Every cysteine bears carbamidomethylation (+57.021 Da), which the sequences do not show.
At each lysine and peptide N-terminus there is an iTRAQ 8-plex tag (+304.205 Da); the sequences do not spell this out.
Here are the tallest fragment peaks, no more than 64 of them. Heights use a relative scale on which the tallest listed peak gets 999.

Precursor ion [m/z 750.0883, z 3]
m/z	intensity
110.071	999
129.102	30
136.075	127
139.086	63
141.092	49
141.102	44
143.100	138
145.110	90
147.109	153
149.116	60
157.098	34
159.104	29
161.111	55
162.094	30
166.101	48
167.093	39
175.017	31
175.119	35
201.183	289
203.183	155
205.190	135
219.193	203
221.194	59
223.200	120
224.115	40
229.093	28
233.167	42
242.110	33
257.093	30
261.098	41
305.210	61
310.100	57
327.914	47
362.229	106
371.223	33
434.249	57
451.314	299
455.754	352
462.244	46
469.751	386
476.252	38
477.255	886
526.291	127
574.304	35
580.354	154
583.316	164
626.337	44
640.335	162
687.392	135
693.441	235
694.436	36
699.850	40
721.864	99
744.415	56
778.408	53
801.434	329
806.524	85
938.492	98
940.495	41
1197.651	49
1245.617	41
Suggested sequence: GDPIGGHINNYLLEK
Assignment confidence: 99%
Also possible: none
Modified residues: only the fixed ones
Elemental formula: C87[13C]14H162N26[15N]2O29
Intensity explained: 62%
Cleavages seen: 14 of 14
Labelled peaks: 110.07 -> immonium H; 477.26 -> b2; 469.75 -> b7(2+); 801.43 -> b6; 451.31 -> y1; 693.44 -> y3; 583.32 -> b9(2+); 640.34 -> b10(2+); 580.35 -> y2; 687.39 -> b4; 136.08 -> immonium Y; 526.29 -> b8(2+); 362.23 -> b1; 721.86 -> b11(2+); 938.49 -> b7; 806.52 -> y4; 305.21 -> intact tag; 744.42 -> b5; 778.41 -> b12(2+); 1197.65 -> y7; 462.24 -> int(PIGGH); 574.30 -> b3; 229.09 -> int(NN)

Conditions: The digesting enzyme was trypsin. Instrument for these spectra: Q Exactive.